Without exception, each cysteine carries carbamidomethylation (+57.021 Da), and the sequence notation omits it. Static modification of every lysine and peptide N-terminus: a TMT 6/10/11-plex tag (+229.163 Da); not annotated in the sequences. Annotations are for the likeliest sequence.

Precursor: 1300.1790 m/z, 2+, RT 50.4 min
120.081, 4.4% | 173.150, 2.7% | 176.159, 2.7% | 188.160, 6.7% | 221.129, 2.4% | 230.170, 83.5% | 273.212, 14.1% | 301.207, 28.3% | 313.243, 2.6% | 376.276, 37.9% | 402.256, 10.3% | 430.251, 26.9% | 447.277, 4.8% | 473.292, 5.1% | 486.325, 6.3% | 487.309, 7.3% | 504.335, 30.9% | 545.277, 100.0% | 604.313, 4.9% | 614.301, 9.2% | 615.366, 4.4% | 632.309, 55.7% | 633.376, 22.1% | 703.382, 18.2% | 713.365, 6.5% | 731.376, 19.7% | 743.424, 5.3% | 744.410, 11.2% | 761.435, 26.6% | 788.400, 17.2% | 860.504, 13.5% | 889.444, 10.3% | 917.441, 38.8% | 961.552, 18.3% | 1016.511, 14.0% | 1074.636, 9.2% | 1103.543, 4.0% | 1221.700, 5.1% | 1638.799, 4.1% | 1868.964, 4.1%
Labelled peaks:
376.28 y1+
504.34 y2+
633.38 y3+
761.44 y4+
860.50 y5+
961.55 y6+
1074.64 y7+
1221.70 y8+
301.21 b1+
430.25 b2+
545.28 b3+
632.31 b4+
731.38 b5+
788.40 b6+
917.44 b7+
1016.51 b8+
1103.54 b9+
1638.80 b14+
486.33 y2-H2O+
487.31 y2-NH3+
615.37 y3-H2O+
743.42 y4-H2O+
744.41 y4-NH3+
614.30 b4-H2O+
713.37 b5-H2O+
273.21 a1+
402.26 a2+
604.31 a4+
703.38 a5+
889.44 a7+
120.08 imm(F)
230.17 intact tag
First choice: AEN[Deamidated]SVGEVSSSTFLTVQEQK [secure, 99%]
Mods: deamidation on N3; Theoretical neutral mass: 2598.3430 Da; Precursor error: +0.2 ppm; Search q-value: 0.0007; Measured neutral mass: 2598.343 Da; Order taken from the database: S10-T12

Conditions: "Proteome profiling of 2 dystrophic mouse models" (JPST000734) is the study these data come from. Sample from Mus musculus. Conditions of this sample: strain: C57BL/6 background; material: tibialis anterior muscle; health: mixed: healthy and Duchenne muscular dystrophy models; multiplexed genotypes: wild type, mdx, mdx52 (3 mice each); fraction: IEF fraction 15. The protease here was trypsin. Fragmentation was carried out by HCD, with Q Exactive as the instrument.